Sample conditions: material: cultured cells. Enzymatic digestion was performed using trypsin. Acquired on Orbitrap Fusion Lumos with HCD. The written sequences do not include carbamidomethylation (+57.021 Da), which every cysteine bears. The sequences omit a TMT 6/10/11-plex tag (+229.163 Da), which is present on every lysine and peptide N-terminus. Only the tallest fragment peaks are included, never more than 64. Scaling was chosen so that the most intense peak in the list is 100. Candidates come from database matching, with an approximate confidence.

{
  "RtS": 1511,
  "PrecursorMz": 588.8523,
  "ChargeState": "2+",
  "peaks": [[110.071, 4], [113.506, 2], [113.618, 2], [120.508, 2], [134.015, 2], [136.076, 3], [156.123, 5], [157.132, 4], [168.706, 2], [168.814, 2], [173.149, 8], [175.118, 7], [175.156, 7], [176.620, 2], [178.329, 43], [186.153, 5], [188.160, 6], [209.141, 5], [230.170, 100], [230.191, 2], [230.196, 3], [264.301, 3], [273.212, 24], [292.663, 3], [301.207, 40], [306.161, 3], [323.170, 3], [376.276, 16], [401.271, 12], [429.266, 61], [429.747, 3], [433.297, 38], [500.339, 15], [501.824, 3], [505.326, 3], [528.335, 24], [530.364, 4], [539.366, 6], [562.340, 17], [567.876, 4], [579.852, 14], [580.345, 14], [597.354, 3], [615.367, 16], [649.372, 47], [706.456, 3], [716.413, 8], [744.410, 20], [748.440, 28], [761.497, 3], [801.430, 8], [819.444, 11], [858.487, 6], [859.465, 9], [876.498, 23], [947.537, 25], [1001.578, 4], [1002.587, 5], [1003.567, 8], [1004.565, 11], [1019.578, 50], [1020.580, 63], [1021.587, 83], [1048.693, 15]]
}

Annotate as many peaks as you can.
230.170 cleaved tag, 273.212 a1, 301.207 b1, 376.276 y1, 401.271 a2, 429.266 b2, 429.747 y6-H2O^2+, 433.297 y2, 500.339 a3, 528.335 b3, 562.340 y3, 579.852 precursor-H2O^2+, 580.345 precursor-NH3^2+, 597.354 b4-H2O, 615.367 b4, 649.372 y4, 716.413 a5, 744.410 b5, 748.440 y5, 801.430 b6, 858.487 y6-H2O, 859.465 y6-NH3, 876.498 y6

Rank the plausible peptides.
AQVSEGK
Confidence: high, 99%

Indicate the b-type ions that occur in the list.
b1, b2, b3, b4, b5 and b6.

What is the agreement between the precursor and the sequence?
Error -1.3 ppm vs. calculated m/z 588.8531.

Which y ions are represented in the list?
y1, y2, y3, y4, y5 and y6.